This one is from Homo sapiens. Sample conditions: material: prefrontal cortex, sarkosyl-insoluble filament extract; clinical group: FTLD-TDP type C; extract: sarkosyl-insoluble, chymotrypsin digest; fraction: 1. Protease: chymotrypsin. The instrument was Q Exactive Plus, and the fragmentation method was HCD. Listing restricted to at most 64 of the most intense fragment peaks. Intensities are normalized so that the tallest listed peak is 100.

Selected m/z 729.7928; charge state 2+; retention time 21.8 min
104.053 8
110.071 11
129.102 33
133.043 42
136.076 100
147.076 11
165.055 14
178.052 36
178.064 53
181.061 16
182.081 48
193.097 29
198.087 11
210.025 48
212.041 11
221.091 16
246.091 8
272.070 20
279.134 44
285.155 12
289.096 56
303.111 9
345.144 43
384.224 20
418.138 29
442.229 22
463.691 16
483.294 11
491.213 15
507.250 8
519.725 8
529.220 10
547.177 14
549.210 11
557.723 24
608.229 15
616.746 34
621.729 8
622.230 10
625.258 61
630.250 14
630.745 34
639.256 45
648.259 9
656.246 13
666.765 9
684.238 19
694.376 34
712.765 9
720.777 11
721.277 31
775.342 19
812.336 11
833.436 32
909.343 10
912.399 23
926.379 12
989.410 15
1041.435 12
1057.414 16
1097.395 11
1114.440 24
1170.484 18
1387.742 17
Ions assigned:
m/z 104.053: imm(M)
m/z 110.071: imm(H)
m/z 133.043: a1
m/z 136.076: imm(Y)
m/z 182.081: y1
m/z 193.097: GY-CO internal
m/z 221.091: GY internal
m/z 246.091: NM internal
m/z 272.070: b2-NH3
m/z 289.096: b2
m/z 303.111: NMG internal
m/z 345.144: y2
m/z 418.138: b3
m/z 463.691: b7++
m/z 529.220: b8++
m/z 547.177: b4
m/z 549.210: b9-NH3++
m/z 557.723: b9++
m/z 630.250: b10-H2O++
m/z 630.745: b10-NH3++
m/z 639.256: b10++
m/z 656.246: a5
m/z 684.238: b5
m/z 720.777: prec-H2O++
m/z 721.277: prec-NH3++
m/z 775.342: y6
m/z 812.336: b6
m/z 909.343: b7-NH3
m/z 912.399: y7
m/z 926.379: b7
m/z 1041.435: y8
m/z 1057.414: b8
m/z 1114.440: b9
m/z 1170.484: y9
Interpretation: C[Carbamidomethyl]QEEHKNMGYY - confident, 99%
Mods: carbamidomethylation on C1; Elemental formula: C61H87N17O21S2; Precursor error: +0.5 ppm; Matched intensity: 56%; Protein's organism: Homo sapiens; Measured neutral mass: 1457.571 Da